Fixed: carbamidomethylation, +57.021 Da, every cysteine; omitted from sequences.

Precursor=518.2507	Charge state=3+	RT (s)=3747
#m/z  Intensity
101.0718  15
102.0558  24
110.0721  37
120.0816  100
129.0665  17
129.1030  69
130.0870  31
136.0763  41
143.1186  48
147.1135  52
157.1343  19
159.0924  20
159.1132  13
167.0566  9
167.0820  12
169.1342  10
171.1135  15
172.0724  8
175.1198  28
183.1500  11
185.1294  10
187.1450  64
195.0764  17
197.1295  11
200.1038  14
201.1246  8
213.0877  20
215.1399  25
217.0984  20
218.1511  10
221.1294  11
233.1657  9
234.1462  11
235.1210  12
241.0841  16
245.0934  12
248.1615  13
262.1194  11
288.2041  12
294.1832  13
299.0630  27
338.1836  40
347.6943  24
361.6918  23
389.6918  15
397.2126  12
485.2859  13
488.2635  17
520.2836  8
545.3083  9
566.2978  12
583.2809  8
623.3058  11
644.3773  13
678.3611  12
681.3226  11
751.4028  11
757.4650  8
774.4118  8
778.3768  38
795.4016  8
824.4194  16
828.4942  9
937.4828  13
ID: EEGNSVWKEEFAK 0.90
PTMs: none
Intensity explained: 29%
Observed mass: 1551.730 Da
Residues whose order the peaks leave open: E1-V6, E9-F11
Assigned peaks: 102.0558 a1; 120.0816 Imm-F; 129.1030 y1-H2O; 130.0870 y1-NH3; 147.1135 y1; 159.0924 Imm-W; 201.1246 y2-NH3; 218.1511 y2; 241.0841 b2-H2O; 623.3058 y5; 751.4028 y6; 937.4828 y7

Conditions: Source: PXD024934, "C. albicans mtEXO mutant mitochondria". The sample is from Candida albicans. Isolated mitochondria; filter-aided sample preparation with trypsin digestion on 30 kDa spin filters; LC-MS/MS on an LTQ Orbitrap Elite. enzyme=trypsin. Instrument = LTQ Orbitrap Elite; fragmentation = HCD.